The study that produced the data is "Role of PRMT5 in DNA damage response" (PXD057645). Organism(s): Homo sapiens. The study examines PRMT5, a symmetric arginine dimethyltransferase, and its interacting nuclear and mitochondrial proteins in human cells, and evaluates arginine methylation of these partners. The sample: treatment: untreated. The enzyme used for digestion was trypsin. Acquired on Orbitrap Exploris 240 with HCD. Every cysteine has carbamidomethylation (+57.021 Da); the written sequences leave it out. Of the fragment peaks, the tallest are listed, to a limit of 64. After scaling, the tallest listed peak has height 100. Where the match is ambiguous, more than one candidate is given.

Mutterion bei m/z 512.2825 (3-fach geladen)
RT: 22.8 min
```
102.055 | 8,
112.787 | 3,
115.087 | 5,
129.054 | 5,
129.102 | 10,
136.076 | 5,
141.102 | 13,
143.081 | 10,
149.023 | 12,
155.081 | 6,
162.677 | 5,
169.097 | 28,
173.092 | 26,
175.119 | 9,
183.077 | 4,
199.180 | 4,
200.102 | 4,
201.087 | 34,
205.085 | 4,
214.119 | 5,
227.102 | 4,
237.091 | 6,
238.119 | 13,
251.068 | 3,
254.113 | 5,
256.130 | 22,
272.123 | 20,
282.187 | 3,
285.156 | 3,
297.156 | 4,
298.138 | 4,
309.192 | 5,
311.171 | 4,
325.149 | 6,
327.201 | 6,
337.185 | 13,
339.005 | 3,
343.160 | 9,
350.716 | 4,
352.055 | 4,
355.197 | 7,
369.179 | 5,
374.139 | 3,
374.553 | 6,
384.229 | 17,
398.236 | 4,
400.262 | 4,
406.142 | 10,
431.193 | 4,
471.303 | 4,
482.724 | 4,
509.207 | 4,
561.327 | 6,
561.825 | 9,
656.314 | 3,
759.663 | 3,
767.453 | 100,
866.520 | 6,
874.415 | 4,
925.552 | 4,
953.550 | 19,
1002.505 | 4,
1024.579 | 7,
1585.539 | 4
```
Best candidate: AQ[+0.9840]AAAPASVPAQAPKR
Conf.: good, 95%
Elemental formula: C66H111N21O21
Error: -0.4 ppm
Share of listed intensity explained: 67%
Backbone bonds with an ion: 11 of 15
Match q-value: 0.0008
Protein: Large ribosomal subunit protein eL29 (RPL29, P47914)
Neutral mass: 1533.826 Da
Stretches of unproven order: A1-Q2, P10-Q12, P14-K15
Annotation:
```
102.055 | 8 <unassigned>,
112.787 | 3 <unassigned>,
115.087 | 5 <int(AA-CO)>,
129.054 | 5 <unassigned>,
129.102 | 10 <unassigned>,
136.076 | 5 <unassigned>,
141.102 | 13 <int(AP-CO)>,
143.081 | 10 <int(AA)>,
149.023 | 12 <unassigned>,
155.081 | 6 <unassigned>,
162.677 | 5 <unassigned>,
169.097 | 28 <int(AP)>,
173.092 | 26 <a2>,
175.119 | 9 <y1>,
183.077 | 4 <b2-H2O>,
199.180 | 4 <unassigned>,
200.102 | 4 <int(AQ)>,
201.087 | 34 <b2>,
205.085 | 4 <unassigned>,
214.119 | 5 <int(AAA)>,
227.102 | 4 <unassigned>,
237.091 | 6 <unassigned>,
238.119 | 13 <int(PAS-H2O)>,
251.068 | 3 <unassigned>,
254.113 | 5 <b3-H2O>,
256.130 | 22 <int(PAS)>,
272.123 | 20 <b3>,
282.187 | 3 <unassigned>,
285.156 | 3 <unassigned>,
297.156 | 4 <int(PAQ)>,
298.138 | 4 <unassigned>,
309.192 | 5 <unassigned>,
311.171 | 4 <int(AAAP)>,
325.149 | 6 <b4-H2O>,
327.201 | 6 <unassigned>,
337.185 | 13 <unassigned>,
339.005 | 3 <unassigned>,
343.160 | 9 <b4>,
350.716 | 4 <unassigned>,
352.055 | 4 <unassigned>,
355.197 | 7 <int(PASV)>,
369.179 | 5 <unassigned>,
374.139 | 3 <unassigned>,
374.553 | 6 <unassigned>,
384.229 | 17 <y7++>,
398.236 | 4 <unassigned>,
400.262 | 4 <y3>,
406.142 | 10 <unassigned>,
431.193 | 4 <unassigned>,
471.303 | 4 <y4>,
482.724 | 4 <unassigned>,
509.207 | 4 <unassigned>,
561.327 | 6 <y11++>,
561.825 | 9 <unassigned>,
656.314 | 3 <unassigned>,
759.663 | 3 <unassigned>,
767.453 | 100 <y7>,
866.520 | 6 <y8>,
874.415 | 4 <unassigned>,
925.552 | 4 <unassigned>,
953.550 | 19 <y9>,
1002.505 | 4 <unassigned>,
1024.579 | 7 <y10>,
1585.539 | 4 <unassigned>
```